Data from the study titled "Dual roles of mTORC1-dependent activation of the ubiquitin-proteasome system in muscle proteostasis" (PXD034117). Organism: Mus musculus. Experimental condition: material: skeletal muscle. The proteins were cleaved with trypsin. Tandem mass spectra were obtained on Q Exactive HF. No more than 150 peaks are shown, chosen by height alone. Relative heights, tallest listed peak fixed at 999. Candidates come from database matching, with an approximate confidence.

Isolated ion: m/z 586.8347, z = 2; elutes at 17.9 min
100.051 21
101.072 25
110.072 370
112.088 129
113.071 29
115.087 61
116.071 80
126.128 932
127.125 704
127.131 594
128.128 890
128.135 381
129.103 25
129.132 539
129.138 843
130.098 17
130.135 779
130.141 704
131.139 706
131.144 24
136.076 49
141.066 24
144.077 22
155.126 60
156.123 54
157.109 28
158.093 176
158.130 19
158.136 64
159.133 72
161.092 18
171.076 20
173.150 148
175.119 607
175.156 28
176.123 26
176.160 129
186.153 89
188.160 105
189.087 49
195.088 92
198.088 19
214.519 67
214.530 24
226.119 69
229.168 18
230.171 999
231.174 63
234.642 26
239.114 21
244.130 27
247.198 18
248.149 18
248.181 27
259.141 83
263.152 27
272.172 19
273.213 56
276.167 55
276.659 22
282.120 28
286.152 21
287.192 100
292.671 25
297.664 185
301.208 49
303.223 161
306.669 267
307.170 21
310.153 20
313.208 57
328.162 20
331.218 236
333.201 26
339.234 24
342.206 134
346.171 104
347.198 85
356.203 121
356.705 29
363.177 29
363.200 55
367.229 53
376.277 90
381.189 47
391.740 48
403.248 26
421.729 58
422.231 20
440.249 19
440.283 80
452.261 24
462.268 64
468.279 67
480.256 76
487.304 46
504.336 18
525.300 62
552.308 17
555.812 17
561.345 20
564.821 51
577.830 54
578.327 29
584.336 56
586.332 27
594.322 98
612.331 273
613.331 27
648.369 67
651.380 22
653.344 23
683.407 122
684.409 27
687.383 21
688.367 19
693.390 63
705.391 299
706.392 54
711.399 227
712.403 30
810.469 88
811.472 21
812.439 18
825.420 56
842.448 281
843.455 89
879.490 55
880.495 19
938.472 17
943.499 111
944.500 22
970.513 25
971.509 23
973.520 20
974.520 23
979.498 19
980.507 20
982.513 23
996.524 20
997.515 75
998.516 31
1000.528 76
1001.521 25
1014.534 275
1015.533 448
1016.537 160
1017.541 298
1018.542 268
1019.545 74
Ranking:
1) (+229.16)-THGSVVSTR: near certain, 99%
Explained intensity: 75% | Bond coverage: 8 of 8 | Observed mass: 1171.655 Da | Specificity: one end was not made by the enzyme | Order not fixed by the main ion series: none
Ion assignments: 110.072 is imm. H, 112.088 is imm. R-NH3, 126.128 is tag reporter, 127.125 is tag reporter, 127.131 is tag reporter, 128.128 is tag reporter, 128.135 is tag reporter, 129.132 is tag reporter, 129.138 is tag reporter, 130.135 is tag reporter, 130.141 is tag reporter, 131.139 is tag reporter, 131.144 is tag reporter, 157.109 is y1-H2O, 158.093 is y1-NH3, 161.092 is ST-CO internal, 171.076 is ST-H2O internal, 175.119 is y1, 176.123 is y1 M+1, 189.087 is ST internal, 195.088 is HG internal, 226.119 is GSV-H2O internal, 230.171 is tag ion, 231.174 is tag ion M+1, 244.130 is GSV internal, 259.141 is y2-NH3, 276.167 is y2, 282.120 is HGS internal, 297.664 is b4-H2O(2+), 303.223 is a1, 306.669 is b4(2+), 307.170 is b4(2+) M+1, 331.218 is b1, 346.171 is y3-NH3, 347.198 is b5-H2O(2+), 356.203 is b5(2+), 356.705 is b5(2+) M+1, 363.200 is y3, 381.189 is HGSV internal, 421.729 is y8(2+), 422.231 is y8(2+) M+1, 440.249 is b7-H2O(2+), 440.283 is a2, 462.268 is y4, 468.279 is b2, 525.300 is b3, 577.830 is parent-H2O(2+), 578.327 is parent-H2O(2+) M+1, 584.336 is a4, 594.322 is b4-H2O, 612.331 is b4, 613.331 is b4 M+1, 648.369 is y6, 683.407 is a5, 684.409 is a5 M+1, 687.383 is y7-H2O, 688.367 is y7-NH3, 693.390 is b5-H2O, 705.391 is y7, 706.392 is y7 M+1, 711.399 is b5, 712.403 is b5 M+1, 810.469 is b6, 811.472 is b6 M+1, 825.420 is y8-NH3, 842.448 is y8, 843.455 is y8 M+1, 879.490 is b7-H2O, 880.495 is b7-H2O M+1